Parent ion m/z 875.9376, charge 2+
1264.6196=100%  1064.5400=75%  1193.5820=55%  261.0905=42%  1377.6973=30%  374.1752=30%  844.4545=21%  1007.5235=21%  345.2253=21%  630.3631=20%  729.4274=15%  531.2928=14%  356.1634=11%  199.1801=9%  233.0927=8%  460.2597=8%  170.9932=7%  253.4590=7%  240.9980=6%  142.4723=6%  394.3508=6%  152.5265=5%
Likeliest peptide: EMLIAEGYDVVADLGR (very high, 99%)
Monoisotopic mass: 1749.8607 Da | Error: -0.1 ppm | Source protein: Putative transcriptional regulatory protein pdtaR (pdtaR, A0A0D8FS13) | Precursor neutral mass: 1749.861 Da | Order taken from the database: E1-M2, A12-D13, L14-R16
Labelled peaks:
345.23  y3+
531.29  y5+
630.36  y6+
729.43  y7+
844.45  y8+
1007.52  y9+
1064.54  y10+
1193.58  y11+
1264.62  y12+
1377.70  y13+
261.09  b2+
374.18  b3+
356.16  b3-H2O+
233.09  a2+

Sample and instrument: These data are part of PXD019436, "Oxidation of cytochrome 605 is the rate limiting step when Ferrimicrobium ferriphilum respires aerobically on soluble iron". Organism of origin: Ferrimicrobium acidiphilum DSM 19497. Experimental condition: strain: DSM 19497; material: cells. The proteins underwent trypsin digestion. Instrument: Orbitrap Fusion (fragmentation by HCD).